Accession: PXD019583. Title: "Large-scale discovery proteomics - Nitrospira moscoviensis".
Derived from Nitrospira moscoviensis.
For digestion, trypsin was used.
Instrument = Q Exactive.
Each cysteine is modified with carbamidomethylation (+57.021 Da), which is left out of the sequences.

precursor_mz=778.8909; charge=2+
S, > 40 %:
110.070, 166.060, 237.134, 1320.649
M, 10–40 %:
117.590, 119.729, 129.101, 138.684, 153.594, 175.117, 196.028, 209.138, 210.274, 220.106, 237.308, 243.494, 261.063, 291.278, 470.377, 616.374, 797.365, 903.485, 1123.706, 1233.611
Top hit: VHSGCLTADALGSLR, probability 90%
Molecular formula: C64H109N21O22S; Monoisotopic mass: 1555.7777 Da; Matched intensity: 50%; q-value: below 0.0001; From protein: Riboflavin biosynthesis protein RibBA (ribBA, A0A0K2G9V5); Protein positions: 255-269; Organism: Nitrospira moscoviensis; Precursor neutral mass: 1555.767 Da; Stretches of unproven order: V1-H2, G4-L6, T7-D9, A10-L14
Matched peaks: 110.070 [imm H], 175.117 [y(1)], 209.138 [a(2)], 237.134 [b(2)], 616.374 [y(6)], 903.485 [y(9)], 1233.611 [y(12)], 1320.649 [y(13)]